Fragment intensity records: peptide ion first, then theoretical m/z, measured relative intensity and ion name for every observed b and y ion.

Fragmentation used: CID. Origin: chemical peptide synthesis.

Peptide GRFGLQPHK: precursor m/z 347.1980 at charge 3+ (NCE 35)
<pre>
1) 147.113 [6] y1
2) 181.103 [1] b3^2+
3) 191.116 [9] y3^2+
4) 209.614 [2] b4^2+
5) 214.130 [2] b2
6) 255.145 [1] y4^2+
7) 266.156 [26] b5^2+
8) 284.172 [6] y2
9) 311.687 [3] y5^2+
10) 330.185 [35] b6^2+
11) 361.198 [2] b3
12) 378.711 [2] b7^2+
13) 381.224 [100] y3
14) 413.732 [4] y7^2+
15) 418.220 [15] b4
16) 447.241 [11] b8^2+
17) 509.283 [5] y4
18) 531.304 [32] b5
19) 622.367 [1] y5
20) 659.362 [7] b6
21) 679.389 [1] y6
22) 756.415 [1] b7
</pre>

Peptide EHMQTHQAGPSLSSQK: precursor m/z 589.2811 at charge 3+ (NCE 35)
<pre>
1) 267.109 [5] b2
2) 275.171 [1] y2
3) 281.663 [1] y5^2+
4) 314.131 [1] b5^2+
5) 362.203 [2] y3
6) 373.706 [21] y7^2+
7) 382.661 [2] b6^2+
8) 398.149 [3] b3
9) 402.217 [3] y8^2+
10) 437.735 [40] y9^2+
11) 446.690 [9] b7^2+
12) 449.235 [8] y4
13) 482.209 [10] b8^2+
14) 501.764 [27] y10^2+
15) 510.719 [10] b9^2+
16) 526.208 [2] b4
17) 559.246 [1] b10^2+
18) 562.320 [6] y5
19) 570.294 [10] y11^2+
20) 602.762 [1] b11^2+
21) 620.818 [28] y12^2+
22) 627.255 [1] b5
23) 649.352 [4] y6
24) 659.304 [2] b12^2+
25) 684.847 [28] y13^2+
26) 702.820 [2] b13^2+
27) 746.336 [34] b14^2+
28) 746.404 [34] y7
29) 750.367 [100] y14^2+
30) 764.314 [5] b6
31) 803.426 [33] y8
32) 810.365 [4] b15^2+
33) 818.897 [1] y15^2+
34) 874.463 [26] y9
35) 892.373 [1] b7
36) 963.410 [1] b8
37) 1002.521 [12] y10
38) 1020.432 [1] b9
39) 1139.580 [1] y11
40) 1204.516 [1] b11
41) 1240.628 [1] y12
42) 1368.687 [1] y13
</pre>

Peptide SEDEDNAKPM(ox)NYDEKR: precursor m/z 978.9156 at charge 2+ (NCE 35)
<pre>
1) 303.214 [4] y2
2) 332.109 [2] b3
3) 432.257 [22] y3
4) 461.151 [2] b4
5) 547.283 [7] y4
6) 576.178 [6] b5
7) 690.221 [1] b6
8) 691.330 [28] y11^2+
9) 710.347 [6] y5
10) 748.844 [4] y12^2+
11) 761.258 [18] b7
12) 763.291 [1] b13^2+
13) 813.365 [29] y13^2+
14) 824.390 [8] y6
15) 870.878 [27] y14^2+
16) 889.353 [10] b8
17) 971.425 [3] y7
18) 986.406 [2] b9
19) 1068.478 [100] y8
20) 1133.442 [5] b10
21) 1196.573 [15] y9
22) 1247.484 [4] b11
23) 1267.610 [10] y10
24) 1381.653 [4] y11
25) 1410.548 [1] b12
26) 1525.575 [14] b13
27) 1654.617 [14] b14
28) 1782.712 [13] b15
</pre>

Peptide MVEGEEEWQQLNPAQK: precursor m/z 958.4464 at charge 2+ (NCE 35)
<pre>
1) 275.171 [1] y2
2) 346.208 [3] y3
3) 360.159 [2] b3
4) 417.180 [1] b4
5) 443.261 [97] y4
6) 546.223 [5] b5
7) 557.304 [62] y5
8) 621.317 [1] y10^2+
9) 670.388 [32] y6
10) 675.265 [7] b6
11) 750.360 [1] y12^2+
12) 778.871 [4] y13^2+
13) 798.447 [42] y7
14) 804.308 [17] b7
15) 843.392 [24] y14^2+
16) 892.926 [2] y15^2+
17) 926.505 [39] y8
18) 990.387 [21] b8
19) 1112.585 [39] y9
20) 1118.446 [30] b9
21) 1241.627 [22] y10
22) 1246.505 [24] b10
23) 1359.589 [60] b11
24) 1370.670 [17] y11
25) 1473.631 [100] b12
26) 1499.713 [2] y12
27) 1556.734 [10] y13
28) 1570.684 [2] b13
29) 1641.721 [7] b14
30) 1685.777 [2] y14
31) 1769.780 [11] b15
</pre>

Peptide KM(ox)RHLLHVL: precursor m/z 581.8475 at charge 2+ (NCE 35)
<pre>
1) 231.170 [1] y2
2) 241.160 [1] y4^2+
3) 276.138 [1] b2
4) 285.152 [1] b4^2+
5) 366.232 [1] y6^2+
6) 368.229 [9] y3
7) 398.237 [1] b6^2+
8) 432.239 [2] b3
9) 444.282 [5] y7^2+
10) 466.766 [32] b7^2+
11) 481.313 [6] y4
12) 516.300 [100] b8^2+
13) 517.800 [17] y8^2+
14) 569.298 [5] b4
15) 594.397 [1] y5
16) 682.382 [4] b5
17) 731.456 [6] y6
18) 795.466 [9] b6
19) 887.557 [4] y7
20) 932.525 [5] b7
21) 1031.593 [3] b8
22) 1034.593 [9] y8
</pre>

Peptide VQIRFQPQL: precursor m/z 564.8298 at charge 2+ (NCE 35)
<pre>
1) 228.134 [6] b2
2) 249.163 [1] b4^2+
3) 260.160 [2] y2
4) 341.218 [2] b3
5) 357.213 [69] y3
6) 386.727 [1] b6^2+
7) 435.253 [4] b7^2+
8) 485.272 [7] y4
9) 497.319 [4] b4
10) 499.283 [60] b8^2+
11) 515.296 [2] y8^2+
12) 632.340 [1] y5
13) 644.388 [4] b5
14) 772.446 [100] b6
15) 788.441 [4] y6
16) 869.499 [1] b7
17) 901.525 [10] y7
18) 997.558 [1] b8
19) 1029.584 [1] y8
</pre>